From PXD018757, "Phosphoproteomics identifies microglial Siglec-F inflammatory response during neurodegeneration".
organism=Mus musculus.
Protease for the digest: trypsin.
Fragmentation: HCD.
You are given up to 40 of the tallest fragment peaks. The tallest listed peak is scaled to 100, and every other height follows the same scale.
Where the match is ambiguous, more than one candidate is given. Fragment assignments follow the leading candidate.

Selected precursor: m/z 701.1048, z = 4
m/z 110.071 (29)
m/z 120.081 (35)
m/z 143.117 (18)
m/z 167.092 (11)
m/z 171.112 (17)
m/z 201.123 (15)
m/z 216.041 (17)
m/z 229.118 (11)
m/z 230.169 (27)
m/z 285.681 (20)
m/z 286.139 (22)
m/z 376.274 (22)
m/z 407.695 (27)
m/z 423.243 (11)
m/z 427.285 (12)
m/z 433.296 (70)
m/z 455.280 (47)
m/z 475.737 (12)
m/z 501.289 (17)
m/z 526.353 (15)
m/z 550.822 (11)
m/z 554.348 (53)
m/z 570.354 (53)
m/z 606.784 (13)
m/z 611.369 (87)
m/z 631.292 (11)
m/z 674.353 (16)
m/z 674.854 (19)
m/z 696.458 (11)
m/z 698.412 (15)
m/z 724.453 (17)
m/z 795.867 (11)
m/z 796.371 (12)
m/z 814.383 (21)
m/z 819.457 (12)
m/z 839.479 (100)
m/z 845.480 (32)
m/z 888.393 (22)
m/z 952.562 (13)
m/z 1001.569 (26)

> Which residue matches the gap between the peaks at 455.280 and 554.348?
Measured gap 99.068 versus residue mass 99.068: a match to valine (V).

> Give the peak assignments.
{"Imm-H": 110.071, "Imm-F": 120.081, "int AV-CO": 143.117, "int AV": 171.112, "int ID-CO": 201.123, "Imm-Y(ph)": 216.041, "int ID": 229.118, "tag ion": 230.169, "y(3)++": 285.681, "int GID": 286.139, "y(1)": 376.274, "y(5)++": 423.243, "a(3)": 427.285, "y(2)": 433.296, "b(3)": 455.280, "y(7)++": 501.289, "a(4)": 526.353, "y(8)++": 550.822, "b(4)": 554.348, "y(3)": 570.354, "b(5)": 611.369, "y(10)++": 674.353, "y(10)++ 13C": 674.854, "a(6)": 696.458, "y(4)": 698.412, "b(6)": 724.453, "y(11)++": 795.867, "y(11)++ 13C": 796.371, "b(7)": 839.479, "y(5)": 845.480, "b(8)": 952.562, "y(7)": 1001.569}

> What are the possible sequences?
1. [TMT6plex]-GPAVGIDLGTTY[Phospho]SC[Carbamidomethyl]VGVFQHGK[TMT6plex] (prob. 0.95)

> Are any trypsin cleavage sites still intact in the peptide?
No site was missed.

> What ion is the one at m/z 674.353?
m/z 674.353 corresponds to y(10)++, i.e. the last 10 residues (SCVGVFQHGK), charge 2+.

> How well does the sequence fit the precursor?
The calculated m/z equals 701.1079; accordingly, the error equals -4.4 ppm.

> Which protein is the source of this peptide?
Heat shock cognate 71 kDa protein (Hspa8, P63017), residues 4 to 25.